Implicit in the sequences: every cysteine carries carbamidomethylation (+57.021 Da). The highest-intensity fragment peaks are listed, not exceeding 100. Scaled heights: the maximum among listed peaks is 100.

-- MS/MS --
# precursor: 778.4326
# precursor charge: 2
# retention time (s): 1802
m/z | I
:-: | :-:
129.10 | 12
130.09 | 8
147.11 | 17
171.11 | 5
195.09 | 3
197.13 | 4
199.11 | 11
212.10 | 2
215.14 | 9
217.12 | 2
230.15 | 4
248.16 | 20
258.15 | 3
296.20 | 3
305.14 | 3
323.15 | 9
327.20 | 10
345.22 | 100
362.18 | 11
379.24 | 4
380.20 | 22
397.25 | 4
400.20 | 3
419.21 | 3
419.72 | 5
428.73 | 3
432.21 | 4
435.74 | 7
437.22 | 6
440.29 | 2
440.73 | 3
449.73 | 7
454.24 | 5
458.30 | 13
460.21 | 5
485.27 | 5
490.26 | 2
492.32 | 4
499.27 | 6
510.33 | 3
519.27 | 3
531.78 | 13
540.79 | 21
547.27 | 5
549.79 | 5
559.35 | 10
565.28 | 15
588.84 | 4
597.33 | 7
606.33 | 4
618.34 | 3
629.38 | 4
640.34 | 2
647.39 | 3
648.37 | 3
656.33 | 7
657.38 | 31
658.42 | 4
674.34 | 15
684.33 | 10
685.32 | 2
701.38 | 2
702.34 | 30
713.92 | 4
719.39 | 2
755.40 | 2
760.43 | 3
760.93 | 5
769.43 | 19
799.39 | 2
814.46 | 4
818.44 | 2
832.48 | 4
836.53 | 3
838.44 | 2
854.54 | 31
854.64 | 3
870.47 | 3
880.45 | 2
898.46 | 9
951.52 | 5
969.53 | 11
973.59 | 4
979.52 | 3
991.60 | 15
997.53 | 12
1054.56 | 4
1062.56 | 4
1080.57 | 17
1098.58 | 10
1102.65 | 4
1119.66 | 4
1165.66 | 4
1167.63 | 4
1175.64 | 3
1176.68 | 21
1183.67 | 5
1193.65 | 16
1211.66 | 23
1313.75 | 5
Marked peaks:
147.11: y1
248.16: y2
345.22: y3
458.30: y4
559.35: y5
658.42: y6
854.54: y8
991.60: y9
1119.66: y10
1176.68: y11
588.84: y11^2
1313.75: y12
657.38: y12^2
713.92: y13^2
380.20: b3
437.22: b4
565.28: b5
702.34: b6
799.39: b7
400.20: b7^2
898.46: b8
449.73: b8^2
997.53: b9
499.27: b9^2
1098.58: b10
549.79: b10^2
1211.66: b11
606.33: b11^2
129.10: y1-H2O
130.09: y1-NH3
230.15: y2-H2O
327.20: y3-H2O
440.29: y4-H2O
836.53: y8-H2O
973.59: y9-H2O
648.37: y12-H2O^2
362.18: b3-H2O
419.21: b4-H2O
547.27: b5-H2O
684.33: b6-H2O
880.45: b8-H2O
440.73: b8-H2O^2
979.52: b9-H2O
490.26: b9-H2O^2
1080.57: b10-H2O
540.79: b10-H2O^2
1193.65: b11-H2O
597.33: b11-H2O^2
215.14: a2
674.34: a6
870.47: a8
969.53: a9
1183.67: a11
769.43: parent-H2O^2
171.11: int(PT-CO)
195.09: int(HG)
197.13: int(PV)
199.11: int(PT)
296.20: int(PVV)
323.15: int(HGQ)
397.25: int(PVVT)
460.21: int(HGQH)
510.33: int(PVVTL)
Interpretation: EIHGQHPVVTLPTK
Estimated probability: 99%
Close rivals: -
PTMs: none | Calculated mass: 1554.8518 Da | Precursor mass error: -0.8 ppm | Intensity explained: 83% | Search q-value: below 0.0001 | Organism: Trichoplusia ni

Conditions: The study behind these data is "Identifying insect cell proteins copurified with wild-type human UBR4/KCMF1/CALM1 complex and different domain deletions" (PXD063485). The sample was prepared from Trichoplusia ni. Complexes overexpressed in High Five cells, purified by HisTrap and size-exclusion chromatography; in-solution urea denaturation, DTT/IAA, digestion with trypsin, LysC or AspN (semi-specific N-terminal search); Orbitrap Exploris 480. Sample details: strain: High Five cells; material: purified recombinant human UBR4/KCMF1/CALM1 complex with copurified insect proteins; extract: HisTrap affinity and size-exclusion purification. Digestion: trypsin. Instrument: Orbitrap Exploris 480; fragmentation: HCD.